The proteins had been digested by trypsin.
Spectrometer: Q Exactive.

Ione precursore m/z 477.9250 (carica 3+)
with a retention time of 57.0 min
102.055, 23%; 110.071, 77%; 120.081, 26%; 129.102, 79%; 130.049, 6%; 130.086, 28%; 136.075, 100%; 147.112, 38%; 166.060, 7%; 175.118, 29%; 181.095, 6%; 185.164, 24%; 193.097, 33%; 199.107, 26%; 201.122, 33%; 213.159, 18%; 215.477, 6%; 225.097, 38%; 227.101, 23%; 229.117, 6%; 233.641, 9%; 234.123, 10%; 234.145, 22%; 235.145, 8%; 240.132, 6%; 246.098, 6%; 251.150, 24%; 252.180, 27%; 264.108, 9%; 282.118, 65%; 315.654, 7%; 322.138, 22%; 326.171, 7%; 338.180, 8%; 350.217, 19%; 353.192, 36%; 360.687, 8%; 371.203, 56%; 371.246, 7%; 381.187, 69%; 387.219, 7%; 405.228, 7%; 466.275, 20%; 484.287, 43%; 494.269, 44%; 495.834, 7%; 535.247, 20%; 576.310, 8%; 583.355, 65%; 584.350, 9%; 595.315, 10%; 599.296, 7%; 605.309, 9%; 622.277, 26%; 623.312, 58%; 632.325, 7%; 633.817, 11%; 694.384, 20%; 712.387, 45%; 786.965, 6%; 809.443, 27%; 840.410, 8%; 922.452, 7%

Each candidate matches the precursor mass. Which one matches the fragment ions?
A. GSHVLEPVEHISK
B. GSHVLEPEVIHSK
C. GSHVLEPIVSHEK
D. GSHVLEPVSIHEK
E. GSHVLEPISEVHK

(B)

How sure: very strong
Identified fragments:
147.112,y1
234.145,y2
371.203,y3
484.287,y4
583.355,y5
712.387,y6
809.443,y7
405.228,y7²⁺
282.118,b3
381.187,b4
494.269,b5
623.312,b6
360.687,b7²⁺
129.102,y1-H2O
130.086,y1-NH3
353.192,y3-H2O
466.275,y4-H2O
233.641,y4-H2O²⁺
694.384,y6-H2O
264.108,b3-H2O
605.309,b6-H2O
595.315,a6
185.164,internal VL-CO
199.107,internal EP-CO
201.122,internal EV-CO
213.159,internal VL
225.097,internal SH
227.101,internal EP
229.117,internal EV
251.150,internal IH
326.171,internal PEV
338.180,internal IHS
350.217,internal HVL
576.310,internal PEVIH
102.055,immonium E
110.071,immonium H